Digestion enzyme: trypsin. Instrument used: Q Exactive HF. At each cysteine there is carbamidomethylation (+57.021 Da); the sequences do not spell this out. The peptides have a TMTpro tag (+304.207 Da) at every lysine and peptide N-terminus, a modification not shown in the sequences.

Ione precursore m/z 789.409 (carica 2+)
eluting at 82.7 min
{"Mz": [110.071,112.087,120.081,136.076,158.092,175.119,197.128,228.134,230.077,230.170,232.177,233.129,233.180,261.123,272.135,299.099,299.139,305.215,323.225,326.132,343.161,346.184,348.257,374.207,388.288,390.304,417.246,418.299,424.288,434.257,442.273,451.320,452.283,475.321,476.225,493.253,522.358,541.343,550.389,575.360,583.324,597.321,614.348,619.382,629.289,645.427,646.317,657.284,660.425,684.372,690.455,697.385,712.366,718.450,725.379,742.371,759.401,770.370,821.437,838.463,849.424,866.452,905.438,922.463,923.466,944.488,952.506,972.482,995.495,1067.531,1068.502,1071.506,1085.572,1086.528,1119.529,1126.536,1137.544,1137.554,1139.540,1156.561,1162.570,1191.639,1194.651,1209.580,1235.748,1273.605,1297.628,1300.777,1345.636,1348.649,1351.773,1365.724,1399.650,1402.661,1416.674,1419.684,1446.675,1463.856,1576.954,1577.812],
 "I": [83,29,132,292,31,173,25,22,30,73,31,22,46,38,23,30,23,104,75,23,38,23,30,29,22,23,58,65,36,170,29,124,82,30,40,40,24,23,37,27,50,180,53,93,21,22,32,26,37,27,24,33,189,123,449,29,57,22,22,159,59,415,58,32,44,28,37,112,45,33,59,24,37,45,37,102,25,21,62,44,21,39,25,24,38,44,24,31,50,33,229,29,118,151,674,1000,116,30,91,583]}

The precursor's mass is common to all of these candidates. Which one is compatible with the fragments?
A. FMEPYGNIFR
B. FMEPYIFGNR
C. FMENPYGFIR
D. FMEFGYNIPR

Answer: B (FMEPYIFGNR).

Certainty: almost certain, 99%
Assigned peaks: {"112.087": "immonium R-NH3", "120.081": "immonium F", "136.076": "immonium Y", "158.092": "y1-NH3+", "175.119": "y1+", "272.135": "y2-NH3+", "305.215": "whole tag", "346.184": "y3+", "374.207": "internal PYI", "424.288": "a1+", "452.283": "b1+", "476.225": "y4-NH3+", "493.253": "y4+", "583.324": "b2+", "684.372": "a3+", "712.366": "b3+", "849.424": "y7-NH3+", "866.452": "y7+", "944.488": "a5+", "972.482": "b5+", "995.495": "y8+", "1085.572": "b6+", "1126.536": "y9+", "1577.812": "parent+"}